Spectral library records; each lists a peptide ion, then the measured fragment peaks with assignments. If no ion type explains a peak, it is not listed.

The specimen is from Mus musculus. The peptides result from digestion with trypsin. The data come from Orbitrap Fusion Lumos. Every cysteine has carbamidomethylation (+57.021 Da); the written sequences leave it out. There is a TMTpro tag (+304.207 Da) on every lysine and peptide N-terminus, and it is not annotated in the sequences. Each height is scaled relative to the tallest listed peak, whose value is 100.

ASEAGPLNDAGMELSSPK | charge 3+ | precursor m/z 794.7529
[
#1 268.165, 5 "int. GPL"
#2 274.689, 6 "y2(2+)"
#3 305.214, 100 "intact tag"
#4 325.187, 6 "int. PLN"
#5 358.134, 5 "int. NDAG"
#6 376.250, 20 "b1"
#7 440.213, 8 "int. PLND"
#8 451.319, 45 "y1"
#9 548.371, 70 "y2"
#10 592.325, 29 "b3"
#11 635.367, 5 "a4"
#12 635.403, 15 "y3"
#13 645.351, 5 "b4-H2O"
#14 663.362, 35 "b4"
#15 702.374, 18 "b5-H2O"
#16 720.383, 67 "b5"
#17 722.435, 22 "y4"
#18 799.426, 8 "b6-H2O"
#19 817.436, 11 "b6"
#20 930.518, 20 "b7"
#21 1159.587, 15 "b9"
]
Reliability: very high

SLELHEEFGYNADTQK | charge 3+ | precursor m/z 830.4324
[
#1 110.071, 57 "imm. H"
#2 120.080, 5 "imm. F"
#3 136.075, 10 "imm. Y"
#4 223.155, 2 "int. LH-CO"
#5 231.097, 3 "int. EE-CO"
#6 239.112, 2 "int. HE-CO"
#7 251.150, 4 "int. LH"
#8 259.091, 3 "int. EE"
#9 267.108, 10 "int. HE"
#10 305.213, 13 "intact tag"
#11 378.139, 3 "int. HEE-H2O"
#12 380.192, 5 "int. ELH"
#13 392.245, 9 "b1"
#14 396.151, 4 "int. HEE"
#15 451.319, 31 "y1"
#16 477.334, 4 "a2"
#17 505.328, 11 "b2"
#18 509.235, 4 "int. ELHE"
#19 543.215, 2 "int. HEEF"
#20 562.350, 4 "y2-NH3"
#21 579.377, 5 "y2"
#22 606.377, 4 "a3"
#23 634.372, 82 "b3"
#24 680.424, 14 "y3"
#25 719.461, 11 "a4"
#26 747.455, 100 "b4"
#27 795.451, 11 "y4"
#28 856.518, 3 "a5"
#29 866.489, 7 "y5"
#30 884.513, 36 "b5"
#31 980.532, 6 "y6"
#32 1013.556, 31 "b6"
#33 1114.605, 8 "a7"
#34 1142.598, 32 "b7"
#35 1289.667, 7 "b8"
#36 1346.689, 9 "b9"
]
Reliability: very high

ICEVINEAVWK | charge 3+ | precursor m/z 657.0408
[
#1 159.091, 8 "imm. W"
#2 216.097, 3 "int. NE-CO"
#3 226.082, 8 "int. NE-H2O"
#4 228.134, 8 "int. IN"
#5 244.092, 17 "int. NE"
#6 290.080, 2 "int. CE"
#7 297.119, 2 "int. NEA-H2O"
#8 305.214, 7 "intact tag"
#9 315.129, 7 "int. NEA"
#10 357.177, 4 "int. INE"
#11 390.303, 4 "a1"
#12 418.298, 19 "b1"
#13 451.319, 50 "y1"
#14 578.329, 11 "b2"
#15 620.372, 10 "y2-NH3"
#16 637.398, 71 "y2"
#17 679.376, 6 "a3"
#18 707.371, 78 "b3"
#19 736.467, 16 "y3"
#20 778.444, 15 "a4"
#21 788.429, 2 "b4-H2O"
#22 806.439, 100 "b4"
#23 807.503, 7 "y4"
#24 891.528, 2 "a5"
#25 919.523, 40 "b5"
#26 936.546, 2 "y5"
#27 1033.564, 8 "b6"
#28 1162.608, 30 "b7"
#29 1216.619, 4 "b8-NH3"
#30 1233.644, 5 "b8"
]
Reliability: very high

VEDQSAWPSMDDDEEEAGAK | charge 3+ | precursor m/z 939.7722
[
#1 159.091, 25 "imm. W"
#2 305.214, 60 "intact tag"
#3 376.286, 8 "a1"
#4 404.282, 31 "b1"
#5 451.319, 100 "y1"
#6 522.356, 12 "y2"
#7 533.324, 15 "b2"
#8 579.378, 27 "y3"
#9 648.348, 12 "b3"
#10 650.414, 12 "y4"
#11 776.410, 14 "b4"
#12 845.433, 9 "b5-H2O"
#13 863.441, 16 "b5"
#14 906.483, 29 "a6"
#15 916.469, 10 "b6-H2O"
#16 934.476, 44 "b6"
#17 1092.561, 7 "a7"
#18 1120.557, 10 "b7"
]
Reliability: very high

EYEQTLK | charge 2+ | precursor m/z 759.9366
[
#1 136.075, 53 "imm. Y"
#2 305.213, 68 "intact tag"
#3 406.260, 48 "a1"
#4 434.255, 59 "b1"
#5 451.319, 100 "y1"
#6 564.404, 32 "y2"
#7 597.318, 24 "b2"
#8 698.366, 26 "a3"
#9 726.361, 48 "b3"
#10 776.487, 17 "y4-NH3"
#11 854.421, 37 "b4"
#12 937.458, 35 "b5-H2O"
#13 955.468, 42 "b5"
#14 1068.547, 29 "b6"
]
Reliability: very high